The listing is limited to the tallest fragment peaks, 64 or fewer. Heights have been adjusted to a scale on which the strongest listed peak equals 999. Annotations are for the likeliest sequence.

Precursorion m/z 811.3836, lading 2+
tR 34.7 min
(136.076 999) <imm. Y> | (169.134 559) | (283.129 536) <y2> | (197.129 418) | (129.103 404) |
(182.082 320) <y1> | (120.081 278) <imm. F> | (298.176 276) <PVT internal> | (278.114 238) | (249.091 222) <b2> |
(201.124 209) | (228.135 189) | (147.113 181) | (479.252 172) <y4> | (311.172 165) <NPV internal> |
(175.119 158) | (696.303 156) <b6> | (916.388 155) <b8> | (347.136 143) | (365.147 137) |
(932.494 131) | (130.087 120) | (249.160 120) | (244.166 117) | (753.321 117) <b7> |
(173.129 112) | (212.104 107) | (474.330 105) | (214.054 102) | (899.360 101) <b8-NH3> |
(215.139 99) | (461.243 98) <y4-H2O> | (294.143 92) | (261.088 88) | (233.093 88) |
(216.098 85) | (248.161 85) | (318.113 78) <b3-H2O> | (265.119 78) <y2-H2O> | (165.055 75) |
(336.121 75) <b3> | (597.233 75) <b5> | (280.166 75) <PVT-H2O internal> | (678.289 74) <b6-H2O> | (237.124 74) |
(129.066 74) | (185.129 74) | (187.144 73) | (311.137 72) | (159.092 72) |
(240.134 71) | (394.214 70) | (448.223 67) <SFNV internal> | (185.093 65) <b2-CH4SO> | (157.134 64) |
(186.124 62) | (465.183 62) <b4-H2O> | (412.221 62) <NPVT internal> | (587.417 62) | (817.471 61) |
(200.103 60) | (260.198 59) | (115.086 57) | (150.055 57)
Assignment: TM[Oxidation]SFNVGYINPVTY
ID confidence: very high
Chemical formula: C74H108N16O23S | Mass error: +2.0 ppm | From protein: Large ribosomal subunit protein uL6 (rplF, A0A0K2G9V7) | Termini: one end was not made by the enzyme | Order taken from the database: T1-M2, F4-N5, I9-N10, P11-V12

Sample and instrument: Species: Nitrospira moscoviensis. Sample details: strain: M-1; genome: NZ_CP011801.1; material: cells; medium: NOB mineral salts medium with nitrite; setting: membrane bioreactor, steady state; extract: membrane protein fraction (DDM solubilised). Protein digestion was performed with trypsin. Acquisition was done on Q Exactive.